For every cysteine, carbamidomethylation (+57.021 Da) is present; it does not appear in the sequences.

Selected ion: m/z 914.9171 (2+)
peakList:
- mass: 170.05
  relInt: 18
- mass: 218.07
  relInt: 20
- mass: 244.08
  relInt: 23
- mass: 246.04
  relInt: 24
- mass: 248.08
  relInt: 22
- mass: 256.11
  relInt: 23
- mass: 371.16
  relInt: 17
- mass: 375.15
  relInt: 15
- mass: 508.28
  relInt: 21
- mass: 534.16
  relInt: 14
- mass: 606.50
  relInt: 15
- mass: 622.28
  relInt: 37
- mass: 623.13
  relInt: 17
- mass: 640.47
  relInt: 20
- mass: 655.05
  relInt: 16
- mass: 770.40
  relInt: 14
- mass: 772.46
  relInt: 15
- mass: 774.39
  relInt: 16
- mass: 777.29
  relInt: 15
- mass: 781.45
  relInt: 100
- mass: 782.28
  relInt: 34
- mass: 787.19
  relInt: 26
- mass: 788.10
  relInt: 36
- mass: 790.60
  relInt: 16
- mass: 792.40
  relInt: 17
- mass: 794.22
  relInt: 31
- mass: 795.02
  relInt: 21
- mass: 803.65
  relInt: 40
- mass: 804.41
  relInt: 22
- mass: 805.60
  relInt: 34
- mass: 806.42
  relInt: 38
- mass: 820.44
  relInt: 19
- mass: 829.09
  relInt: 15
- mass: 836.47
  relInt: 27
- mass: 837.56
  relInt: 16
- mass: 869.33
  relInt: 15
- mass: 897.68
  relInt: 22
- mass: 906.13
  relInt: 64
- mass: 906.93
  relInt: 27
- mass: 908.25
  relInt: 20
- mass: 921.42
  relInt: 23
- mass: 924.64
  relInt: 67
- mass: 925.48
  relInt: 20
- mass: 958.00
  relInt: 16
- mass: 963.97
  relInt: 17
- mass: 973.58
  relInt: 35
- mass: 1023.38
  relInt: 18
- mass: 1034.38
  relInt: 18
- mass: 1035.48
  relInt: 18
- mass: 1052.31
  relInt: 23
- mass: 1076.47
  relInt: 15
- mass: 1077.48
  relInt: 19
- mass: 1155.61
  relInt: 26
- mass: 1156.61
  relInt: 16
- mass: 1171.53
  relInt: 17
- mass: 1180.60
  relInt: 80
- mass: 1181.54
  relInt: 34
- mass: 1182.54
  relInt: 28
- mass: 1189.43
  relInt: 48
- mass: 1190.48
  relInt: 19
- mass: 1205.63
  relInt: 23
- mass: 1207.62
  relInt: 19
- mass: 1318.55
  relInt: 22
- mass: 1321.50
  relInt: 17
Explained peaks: 256.11 -> y2, 371.16 -> y3, 508.28 -> y4, 622.28 -> y5, 806.42 -> y7, 921.42 -> y8, 1052.31 -> y9, 1189.43 -> y10, 1318.55 -> y11, 792.40 -> y13²⁺, 246.04 -> b2, 375.15 -> b3, 777.29 -> b6, 908.25 -> b7, 1023.38 -> b8, 1207.62 -> b10, 1321.50 -> b11, 1171.53 -> y10-H2O, 1076.47 -> b9-H2O, 218.07 -> a2, 906.13 -> prec-H2O²⁺
Top hit: NMEK(+8.01)EHMDAINHDTK(+8.01)
Confidence: almost certain
Modified residues: a heavy SILAC label on K4 and a heavy SILAC label on K15 | Formula: C61[13C]12H117N19[15N]4O27S2 | Calculated mass: 1827.8215 Da | Precursor mass error: -1.0 ppm | Cleavages seen: 11 of 14 | Protein match: Structural maintenance of chromosomes protein 3 (SMC3, Q9UQE7) | Order not shown by the fragments: N1-M2, A9-I10, T14-K15

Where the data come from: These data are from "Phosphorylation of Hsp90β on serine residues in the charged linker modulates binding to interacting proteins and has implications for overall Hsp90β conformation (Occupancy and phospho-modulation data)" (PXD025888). Source organism: Homo sapiens. Run on Orbitrap Fusion. MS2 resolution: low (0.5 m/z tolerance).